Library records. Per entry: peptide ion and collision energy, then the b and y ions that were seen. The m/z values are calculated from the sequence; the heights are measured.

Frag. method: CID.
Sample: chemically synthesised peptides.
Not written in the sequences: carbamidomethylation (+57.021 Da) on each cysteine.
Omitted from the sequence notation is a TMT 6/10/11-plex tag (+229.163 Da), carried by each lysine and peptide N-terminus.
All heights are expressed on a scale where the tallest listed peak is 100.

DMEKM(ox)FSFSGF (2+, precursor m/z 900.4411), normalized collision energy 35
- 310.140 2 [y3]
- 345.197 58 [b1]
- 476.238 8 [b2]
- 555.290 4 [b5 2+]
- 598.305 4 [y8 2+]
- 605.280 38 [b3]
- 628.825 23 [b6 2+]
- 672.341 25 [b7 2+]
- 691.309 8 [y6]
- 728.346 4 [y10 2+]
- 745.875 38 [b8 2+]
- 789.391 100 [b9 2+]
- 817.902 98 [b10 2+]
- 838.344 27 [y7]
- 962.538 27 [b4]
- 1109.573 4 [b5]
- 1195.602 19 [y8]
- 1256.642 4 [b6]
- 1324.645 8 [y9]
- 1343.674 6 [b7]
- 1455.685 21 [y10]

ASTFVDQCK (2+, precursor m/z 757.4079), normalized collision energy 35
- 301.207 9 [b1]
- 376.276 14 [y1]
- 388.239 7 [b2]
- 489.287 11 [b3]
- 536.306 12 [y2]
- 636.355 16 [b4]
- 664.365 92 [y3]
- 735.424 34 [b5]
- 779.392 20 [y4]
- 850.451 100 [b6]
- 878.460 15 [y5]
- 978.509 8 [b7]
- 1025.529 13 [y6]
- 1126.576 9 [y7]
- 1138.540 7 [b8]
- 1213.608 16 [y8]

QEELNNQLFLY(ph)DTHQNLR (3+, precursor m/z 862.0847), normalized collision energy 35
- 288.203 5 [y2]
- 334.185 3 [y5 2+]
- 358.229 10 [b1]
- 384.709 11 [y6 2+]
- 402.246 12 [y3]
- 442.223 4 [y7 2+]
- 487.271 22 [b2]
- 530.305 38 [y4]
- 563.737 23 [y8 2+]
- 616.314 53 [b3]
- 620.280 38 [y9 2+]
- 667.363 31 [y5]
- 693.814 100 [y10 2+]
- 729.398 45 [b4]
- 750.356 32 [y11 2+]
- 768.411 95 [y6]
- 814.385 36 [y12 2+]
- 843.441 51 [b5]
- 871.406 2 [y13 2+]
- 883.438 40 [y7]
- 928.428 8 [y14 2+]
- 957.484 20 [b6]
- 984.970 3 [y15 2+]
- 1027.975 8 [b14 2+]
- 1049.491 2 [y16 2+]
- 1085.542 51 [b7]
- 1092.004 25 [b15 2+]
- 1114.013 3 [y17 2+]
- 1126.468 74 [y8]
- 1149.026 12 [b16 2+]
- 1198.627 67 [b8]
- 1205.568 22 [b17 2+]
- 1239.552 50 [y9]
- 1345.695 24 [b9]
- 1386.620 57 [y10]
- 1458.779 7 [b10]
- 1499.704 9 [y11]
- 1701.809 2 [b11]
- 1816.836 3 [b12]